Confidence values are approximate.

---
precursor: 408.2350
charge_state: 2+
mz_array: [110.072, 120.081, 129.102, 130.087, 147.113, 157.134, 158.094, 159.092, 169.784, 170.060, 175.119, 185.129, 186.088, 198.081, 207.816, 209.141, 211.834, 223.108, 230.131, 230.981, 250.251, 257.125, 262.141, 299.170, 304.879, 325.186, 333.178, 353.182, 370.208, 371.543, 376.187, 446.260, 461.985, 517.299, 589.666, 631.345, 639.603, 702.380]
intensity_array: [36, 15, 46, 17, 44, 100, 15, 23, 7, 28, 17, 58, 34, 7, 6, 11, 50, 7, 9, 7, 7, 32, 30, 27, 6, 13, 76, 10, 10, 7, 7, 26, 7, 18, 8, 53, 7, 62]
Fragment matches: y1 147.113 | y2 262.141 | y3 333.178 | y4 446.260 | y5 517.299 | y6 631.345 | y7 702.380 | b2 185.129 | b3 299.170 | b4 370.208 | y1-H2O 129.102 | y1-NH3 130.087 | b4-NH3 353.182 | a2 157.134 | int(AN-CO) 158.094 | int(AN) 186.088 | int(ANA) 257.125
Best candidate: IANAIADK 99%
Mods: none
Chemical formula: C35H62N10O12
Precursor mass error: +0.7 ppm
Explained intensity: 70%
Bond coverage: 7 of 7
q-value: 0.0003
From protein: Phenylalanine--tRNA ligase alpha subunit (pheS, P17921)
Species: Bacillus subtilis
Order not shown by the fragments: none

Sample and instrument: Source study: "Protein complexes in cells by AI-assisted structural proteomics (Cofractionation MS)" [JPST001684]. The sample comes from Bacillus subtilis subsp. subtilis str. 168. Cleavage enzyme: trypsin. Instrument = Q Exactive.